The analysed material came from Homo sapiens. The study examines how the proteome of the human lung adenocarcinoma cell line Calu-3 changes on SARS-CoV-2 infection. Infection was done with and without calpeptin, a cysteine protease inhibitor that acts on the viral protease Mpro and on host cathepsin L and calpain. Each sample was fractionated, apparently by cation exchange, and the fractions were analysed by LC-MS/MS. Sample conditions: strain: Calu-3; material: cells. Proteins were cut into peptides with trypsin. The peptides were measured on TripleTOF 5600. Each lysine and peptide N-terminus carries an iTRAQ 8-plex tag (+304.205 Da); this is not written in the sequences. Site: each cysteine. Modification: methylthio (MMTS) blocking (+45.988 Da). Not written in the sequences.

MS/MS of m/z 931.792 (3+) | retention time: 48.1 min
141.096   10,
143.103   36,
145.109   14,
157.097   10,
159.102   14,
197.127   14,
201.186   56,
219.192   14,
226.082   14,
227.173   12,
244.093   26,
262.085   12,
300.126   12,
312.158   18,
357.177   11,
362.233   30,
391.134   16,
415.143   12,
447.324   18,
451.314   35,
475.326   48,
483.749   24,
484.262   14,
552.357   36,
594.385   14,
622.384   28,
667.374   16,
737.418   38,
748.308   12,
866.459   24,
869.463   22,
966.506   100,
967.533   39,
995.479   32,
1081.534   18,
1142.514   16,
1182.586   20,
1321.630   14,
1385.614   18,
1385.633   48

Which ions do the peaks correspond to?
y1 +K	451.314
y2 +T	552.357
y5 +SDD	869.463
y6 +P	966.506
y6^2	483.749
y7 +D	1081.534
y8 +T	1182.586
b1 +G	362.233
b2 +L	475.326
b3 +F	622.384
b4 +D	737.418
b5 +E	866.459
b6 +E	995.479
b7 +M[+15.9949]	1142.514
b9 +NE	1385.614
a2	447.324
a3	594.385
NE-H2O internal	226.082
IL internal	227.173
NE internal	244.093
M[+15.9949]N internal	262.085
NEI internal	357.177
DPSD internal	415.143

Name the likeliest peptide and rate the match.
{"GLFDEEM[+15.9949]NEILTDPSDDTK": "very high"}

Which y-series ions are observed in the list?
y1, y2, y5, y6, y7 and y8.

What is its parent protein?
Plectin (PLEC, Q15149), residues 4207 to 4225.

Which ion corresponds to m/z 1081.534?
m/z: 1081.534 | Ion: y7 | Description: the last 7 residues (DPSDDTK), charge 1+